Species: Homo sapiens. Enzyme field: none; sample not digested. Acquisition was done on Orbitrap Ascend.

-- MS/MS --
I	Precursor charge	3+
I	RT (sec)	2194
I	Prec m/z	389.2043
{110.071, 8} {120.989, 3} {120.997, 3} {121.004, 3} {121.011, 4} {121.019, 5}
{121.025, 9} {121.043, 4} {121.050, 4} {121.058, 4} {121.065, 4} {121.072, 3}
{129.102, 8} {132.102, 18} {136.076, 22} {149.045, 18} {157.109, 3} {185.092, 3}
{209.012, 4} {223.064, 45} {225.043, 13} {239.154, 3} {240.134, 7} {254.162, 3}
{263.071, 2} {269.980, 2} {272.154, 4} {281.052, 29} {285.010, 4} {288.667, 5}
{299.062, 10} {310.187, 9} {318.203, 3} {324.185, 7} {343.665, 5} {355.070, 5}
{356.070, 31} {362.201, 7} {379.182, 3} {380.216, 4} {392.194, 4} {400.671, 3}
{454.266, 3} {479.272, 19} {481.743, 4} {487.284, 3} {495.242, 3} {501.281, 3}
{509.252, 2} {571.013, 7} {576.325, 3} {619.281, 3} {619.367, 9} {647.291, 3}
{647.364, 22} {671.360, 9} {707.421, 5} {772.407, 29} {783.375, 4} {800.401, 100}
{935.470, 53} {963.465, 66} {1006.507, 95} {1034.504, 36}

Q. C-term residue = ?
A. Leucine or isoleucine (L/I).

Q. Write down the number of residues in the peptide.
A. The peptide has 9 residues.

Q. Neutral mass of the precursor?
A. Result 1164.591 Da; calc: (m/z − 1.00728) × 3.

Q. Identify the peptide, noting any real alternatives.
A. RETRQEYAL
Certainty: 0.99

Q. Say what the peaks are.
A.
800.401 → b6
1006.507 → a8
963.465 → b7
935.470 → a7
1034.504 → b8
772.407 → a6
136.076 → immonium Y
132.102 → y1
671.360 → b5
392.194 → b6-NH3++
783.375 → b6-NH3
272.154 → b4++
495.242 → y4